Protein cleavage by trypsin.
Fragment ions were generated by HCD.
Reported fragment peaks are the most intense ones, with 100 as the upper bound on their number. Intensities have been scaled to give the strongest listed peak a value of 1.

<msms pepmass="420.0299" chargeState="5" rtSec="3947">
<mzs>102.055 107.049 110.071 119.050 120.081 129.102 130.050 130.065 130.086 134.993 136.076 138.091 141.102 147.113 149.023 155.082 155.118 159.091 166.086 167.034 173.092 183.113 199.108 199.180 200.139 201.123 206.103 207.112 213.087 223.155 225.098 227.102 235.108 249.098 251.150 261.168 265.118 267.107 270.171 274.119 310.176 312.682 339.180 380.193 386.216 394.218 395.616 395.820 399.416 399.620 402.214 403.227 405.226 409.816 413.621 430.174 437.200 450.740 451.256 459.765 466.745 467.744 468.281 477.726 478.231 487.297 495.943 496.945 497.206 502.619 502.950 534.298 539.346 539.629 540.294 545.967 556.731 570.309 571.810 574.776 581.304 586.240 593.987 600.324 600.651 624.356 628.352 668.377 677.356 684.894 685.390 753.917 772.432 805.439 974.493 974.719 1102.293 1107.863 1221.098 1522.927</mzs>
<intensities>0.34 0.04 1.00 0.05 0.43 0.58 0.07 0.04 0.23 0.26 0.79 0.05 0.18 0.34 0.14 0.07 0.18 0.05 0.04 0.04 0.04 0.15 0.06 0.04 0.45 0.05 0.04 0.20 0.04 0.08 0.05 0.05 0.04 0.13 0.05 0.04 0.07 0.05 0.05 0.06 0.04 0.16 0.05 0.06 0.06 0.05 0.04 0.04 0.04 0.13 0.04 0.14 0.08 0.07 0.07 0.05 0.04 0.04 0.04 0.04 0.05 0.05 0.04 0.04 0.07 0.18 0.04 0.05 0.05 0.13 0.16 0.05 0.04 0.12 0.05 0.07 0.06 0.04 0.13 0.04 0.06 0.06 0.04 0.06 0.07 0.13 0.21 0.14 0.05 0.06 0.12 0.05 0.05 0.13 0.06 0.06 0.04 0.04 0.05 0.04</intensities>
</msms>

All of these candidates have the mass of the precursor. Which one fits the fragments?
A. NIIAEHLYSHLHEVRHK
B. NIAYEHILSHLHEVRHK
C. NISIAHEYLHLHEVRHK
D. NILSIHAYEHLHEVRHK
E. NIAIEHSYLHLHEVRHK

Best fit: B
Series b and y, matched ions: 8 for A, 11 for B, 7 for C, 7 for D and 7 for E.

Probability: 0.99
Identified fragments:
E immonium	102.055
H immonium	110.071
y1-H2O+	129.102
y1-NH3+	130.086
Y immonium	136.076
y1+	147.113
a2+	200.139
y4++	270.171
EHI internal	380.193
y6-H2O++	394.218
y6++	403.227
y7-NH3++	451.256
y7++	459.765
y12+++	502.619
y12+++ isotope	502.950
y4+	539.346
y9++	571.810
y10++	628.352
y5+	668.377
y11++	684.894
y6+	805.439